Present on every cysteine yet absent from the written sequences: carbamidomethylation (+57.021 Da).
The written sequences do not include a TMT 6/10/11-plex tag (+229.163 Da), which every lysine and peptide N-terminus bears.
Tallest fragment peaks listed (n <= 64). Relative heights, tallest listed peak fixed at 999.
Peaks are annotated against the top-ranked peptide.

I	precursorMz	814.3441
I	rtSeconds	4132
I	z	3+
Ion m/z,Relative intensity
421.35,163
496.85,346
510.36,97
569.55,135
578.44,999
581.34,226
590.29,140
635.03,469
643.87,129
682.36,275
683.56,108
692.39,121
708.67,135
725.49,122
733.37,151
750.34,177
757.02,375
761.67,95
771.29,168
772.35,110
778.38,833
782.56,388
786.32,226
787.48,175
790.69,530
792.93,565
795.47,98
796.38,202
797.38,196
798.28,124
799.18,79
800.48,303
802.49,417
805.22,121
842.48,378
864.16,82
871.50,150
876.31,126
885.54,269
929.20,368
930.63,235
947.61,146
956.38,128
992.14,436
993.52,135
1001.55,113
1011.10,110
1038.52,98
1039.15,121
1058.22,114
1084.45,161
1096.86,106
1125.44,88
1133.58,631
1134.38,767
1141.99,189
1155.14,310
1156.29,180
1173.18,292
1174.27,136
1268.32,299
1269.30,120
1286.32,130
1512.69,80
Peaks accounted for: 581.34 [y4], 682.36 [y5 +T], 929.20 [y7 +SC], 1058.22 [y8 +E], 1173.18 [y9 +D], 1286.32 [y10 +L], 643.87 [y10++], 725.49 [y11++ +Y], 864.16 [b5], 992.14 [b6 +Q], 1155.14 [b7 +Y], 1268.32 [b8 +L], 635.03 [b8++], 692.39 [b9++ +D], 757.02 [b10++ +E], 800.48 [b11++ +S], 930.63 [b13++ +CT], 1011.10 [b14++ +C], 1084.45 [b15++ +F], 1134.38 [b16++ +V], 1156.29 [b7 M+1], 1174.27 [y9 M+1], 1269.30 [b8 M+1]
Potential peptides: {"CAECNQYLDESCTCFVR": "firm"}
Mods: only the fixed ones
Formula: C96[13C]4H154N27[15N]O35S4
Calculated monoisotopic mass: 2440.0119 Da
Bond coverage: 12 of 16
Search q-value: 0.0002
From protein: Insulin gene enhancer protein ISL-1 (ISL1, P61371)
Protein positions: 45-61
Neutral mass: 2440.010 Da
Order not shown by the fragments: C1-N5

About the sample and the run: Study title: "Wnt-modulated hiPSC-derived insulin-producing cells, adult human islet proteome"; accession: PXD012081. The sample was prepared from Homo sapiens. Recorded for this sample: run type: fraction series; material: hiPSC-derived pancreatic endocrine cells and adult pancreatic islets (mixed in TMT pool); extract: basic pH reversed-phase peptide fraction. The proteins were cleaved with trypsin. Spectra were acquired by CID fragmentation; the instrument was Orbitrap Fusion. Low-resolution MS/MS; allow 0.5 m/z on fragment masses.